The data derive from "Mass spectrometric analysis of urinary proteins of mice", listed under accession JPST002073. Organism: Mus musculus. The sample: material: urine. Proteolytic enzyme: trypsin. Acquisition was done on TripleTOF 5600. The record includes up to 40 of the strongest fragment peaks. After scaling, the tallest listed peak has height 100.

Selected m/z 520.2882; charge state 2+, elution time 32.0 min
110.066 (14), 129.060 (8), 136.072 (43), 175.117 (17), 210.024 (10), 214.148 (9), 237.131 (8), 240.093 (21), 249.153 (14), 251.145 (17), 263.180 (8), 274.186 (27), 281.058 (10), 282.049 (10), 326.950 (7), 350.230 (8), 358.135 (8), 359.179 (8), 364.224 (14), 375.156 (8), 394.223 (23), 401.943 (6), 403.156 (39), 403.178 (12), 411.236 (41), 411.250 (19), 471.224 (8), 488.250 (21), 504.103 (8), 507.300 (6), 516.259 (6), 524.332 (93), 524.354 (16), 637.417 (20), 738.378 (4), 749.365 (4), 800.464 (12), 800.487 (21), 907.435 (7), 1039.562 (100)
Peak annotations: parent (1039.562); y4 (524.332); b3 (403.156); y2 (274.186); y3-NH3 (394.223); b2 (240.093); y6 (800.487); y5 (637.417); y3 (411.250); y1 (175.117); y4-NH3 (507.300); b6-NH3 (749.365)
Candidate: [Gln->pyro-Glu]-QQYILHVR - 99%
Modified residues: cyclisation to pyroglutamate on the N-terminus
Explained intensity: 53%
Backbone bonds with an ion: 6 of 7
Source protein: Cadherin-1 (Cdh1, P09803)
Protein positions: 450-457